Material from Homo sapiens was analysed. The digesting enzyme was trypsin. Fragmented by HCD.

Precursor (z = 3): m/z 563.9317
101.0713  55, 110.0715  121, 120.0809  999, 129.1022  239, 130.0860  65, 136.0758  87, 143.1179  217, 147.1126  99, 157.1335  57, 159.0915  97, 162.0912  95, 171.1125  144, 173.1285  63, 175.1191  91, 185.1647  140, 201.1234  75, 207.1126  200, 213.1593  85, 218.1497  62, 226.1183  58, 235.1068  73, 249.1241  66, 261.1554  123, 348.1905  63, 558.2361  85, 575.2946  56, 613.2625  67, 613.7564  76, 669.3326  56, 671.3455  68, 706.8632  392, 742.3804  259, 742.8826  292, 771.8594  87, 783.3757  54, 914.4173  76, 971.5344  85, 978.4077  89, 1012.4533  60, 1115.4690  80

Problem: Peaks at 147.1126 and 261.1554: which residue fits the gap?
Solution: They sit 114.0428 apart, and that matches asparagine (N) (residue mass 114.0429).

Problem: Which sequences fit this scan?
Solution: FSLVQHC(+57.02)NEWQNK
Reliability: firm, 99%

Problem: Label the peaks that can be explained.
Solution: 101.07 (Imm-Q), 110.07 (Imm-H), 120.08 (Imm-F), 129.10 (y1-18), 130.09 (y1-17), 147.11 (y1), 159.09 (Imm-W), 173.13 (internal SL-28), 185.16 (internal LV-28), 201.12 (internal SL), 207.11 (a2), 213.16 (internal LV), 235.11 (b2), 261.16 (y2), 348.19 (b3), 558.24 (y8(2+)), 575.29 (y4), 613.26 (y9-18(2+)), 613.76 (y9-17(2+)), 771.86 (y12(2+)), 978.41 (y7), 1115.47 (y8)